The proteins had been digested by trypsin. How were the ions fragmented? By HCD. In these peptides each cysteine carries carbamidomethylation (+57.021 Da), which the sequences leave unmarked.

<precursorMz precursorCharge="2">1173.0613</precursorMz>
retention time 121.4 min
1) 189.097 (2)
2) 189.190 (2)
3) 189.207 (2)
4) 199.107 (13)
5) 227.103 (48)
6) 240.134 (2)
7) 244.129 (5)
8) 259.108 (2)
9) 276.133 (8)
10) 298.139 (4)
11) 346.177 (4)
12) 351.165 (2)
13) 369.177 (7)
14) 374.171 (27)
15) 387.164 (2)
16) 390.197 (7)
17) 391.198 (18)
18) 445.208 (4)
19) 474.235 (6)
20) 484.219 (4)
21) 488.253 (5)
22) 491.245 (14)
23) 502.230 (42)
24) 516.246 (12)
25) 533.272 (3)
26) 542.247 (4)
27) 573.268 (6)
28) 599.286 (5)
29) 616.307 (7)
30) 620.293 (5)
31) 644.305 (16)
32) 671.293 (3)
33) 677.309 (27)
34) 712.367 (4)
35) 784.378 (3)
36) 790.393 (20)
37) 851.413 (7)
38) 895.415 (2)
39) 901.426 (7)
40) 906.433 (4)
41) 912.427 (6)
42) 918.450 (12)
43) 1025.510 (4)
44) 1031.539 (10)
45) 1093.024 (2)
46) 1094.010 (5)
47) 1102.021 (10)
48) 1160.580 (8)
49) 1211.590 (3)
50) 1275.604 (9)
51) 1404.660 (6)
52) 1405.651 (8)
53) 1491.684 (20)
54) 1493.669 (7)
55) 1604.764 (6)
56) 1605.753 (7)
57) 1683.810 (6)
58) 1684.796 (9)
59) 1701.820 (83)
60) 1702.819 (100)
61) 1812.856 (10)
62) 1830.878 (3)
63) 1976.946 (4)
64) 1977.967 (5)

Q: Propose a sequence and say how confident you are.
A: {"AAPEFQPLSEDELQLGETGGEK": "confident"}

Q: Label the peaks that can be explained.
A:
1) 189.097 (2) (?)
2) 189.190 (2) (?)
3) 189.207 (2) (?)
4) 199.107 (13) (int. PE-CO)
5) 227.103 (48) (int. PE)
6) 240.134 (2) (b3)
7) 244.129 (5) (?)
8) 259.108 (2) (?)
9) 276.133 (8) (int. FQ)
10) 298.139 (4) (int. APE)
11) 346.177 (4) (?)
12) 351.165 (2) (b4-H2O)
13) 369.177 (7) (b4)
14) 374.171 (27) (int. PEF)
15) 387.164 (2) (?)
16) 390.197 (7) (y4)
17) 391.198 (18) (?)
18) 445.208 (4) (int. APEF)
19) 474.235 (6) (?)
20) 484.219 (4) (?)
21) 488.253 (5) (a5)
22) 491.245 (14) (y5)
23) 502.230 (42) (int. PEFQ)
24) 516.246 (12) (b5)
25) 533.272 (3) (?)
26) 542.247 (4) (int. PLSED)
27) 573.268 (6) (?)
28) 599.286 (5) (int. PEFQP)
29) 616.307 (7) (a6)
30) 620.293 (5) (y6)
31) 644.305 (16) (b6)
32) 671.293 (3) (int. PLSEDE)
33) 677.309 (27) (y7)
34) 712.367 (4) (int. PEFQPL)
35) 784.378 (3) (?)
36) 790.393 (20) (y8)
37) 851.413 (7) (y16++)
38) 895.415 (2) (?)
39) 901.426 (7) (y9-NH3)
40) 906.433 (4) (y17-H2O++)
41) 912.427 (6) (?)
42) 918.450 (12) (y9)
43) 1025.510 (4) (?)
44) 1031.539 (10) (y10)
45) 1093.024 (2) (y20-H2O++)
46) 1094.010 (5) (?)
47) 1102.021 (10) (y20++)
48) 1160.580 (8) (y11)
49) 1211.590 (3) (?)
50) 1275.604 (9) (y12)
51) 1404.660 (6) (y13)
52) 1405.651 (8) (?)
53) 1491.684 (20) (y14)
54) 1493.669 (7) (?)
55) 1604.764 (6) (y15)
56) 1605.753 (7) (?)
57) 1683.810 (6) (y16-H2O)
58) 1684.796 (9) (y16-NH3)
59) 1701.820 (83) (y16)
60) 1702.819 (100) (y16 M+1)
61) 1812.856 (10) (y17-NH3)
62) 1830.878 (3) (?)
63) 1976.946 (4) (y18)
64) 1977.967 (5) (?)

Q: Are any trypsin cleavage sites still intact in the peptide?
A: No.

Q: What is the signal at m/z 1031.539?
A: m/z 1031.539 is y10: the last 10 residues (LQLGETGGEK), charge 1+.

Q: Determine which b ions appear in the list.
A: b3, b4, b5 and b6.